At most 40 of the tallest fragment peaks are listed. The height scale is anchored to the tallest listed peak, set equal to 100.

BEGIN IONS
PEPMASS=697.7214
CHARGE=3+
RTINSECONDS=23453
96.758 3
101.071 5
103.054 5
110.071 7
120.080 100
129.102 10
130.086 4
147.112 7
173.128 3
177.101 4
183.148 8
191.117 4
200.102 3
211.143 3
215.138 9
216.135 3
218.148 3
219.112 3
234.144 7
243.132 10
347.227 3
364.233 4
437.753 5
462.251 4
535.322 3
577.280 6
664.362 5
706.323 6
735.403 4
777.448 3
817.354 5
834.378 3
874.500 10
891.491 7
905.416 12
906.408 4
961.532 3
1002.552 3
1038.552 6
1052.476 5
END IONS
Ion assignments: 147.11 y1 +K, 218.15 y2 +A, 535.32 y5 +GFL, 664.36 y6 +E, 777.45 y7 +I, 874.50 y8 +P, 437.75 y8(2+), 961.53 y9 +S, 243.13 b2 +IE, 1002.55 b9, 129.10 y1-H2O, 130.09 y1-NH3, 215.14 a2, 183.15 int(PL-CO), 211.14 int(PL), 364.23 int(LLH), 101.07 Imm-Q, 110.07 Imm-H, 120.08 Imm-F
Sequence: IELLHPLGEQSPIEGFLAK, confident
Chemical formula: C97H155N23O28
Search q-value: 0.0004
Protein match: Methylmalonyl-CoA epimerase, mitochondrial (TRIADDRAFT_54362, B3RRT7)
Protein positions: 93-111
Order not shown by the fragments: I1-E2, L3-E9, G15-L17

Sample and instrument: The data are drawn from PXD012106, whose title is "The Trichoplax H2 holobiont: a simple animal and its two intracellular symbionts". Sample source (organism): Trichoplax sp. H2. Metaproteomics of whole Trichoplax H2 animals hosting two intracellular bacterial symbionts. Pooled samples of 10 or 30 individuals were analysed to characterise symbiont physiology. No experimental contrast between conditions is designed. Recorded for this sample: material: whole animals. Enzyme used for proteolysis: trypsin. Acquisition: HCD on Q Exactive.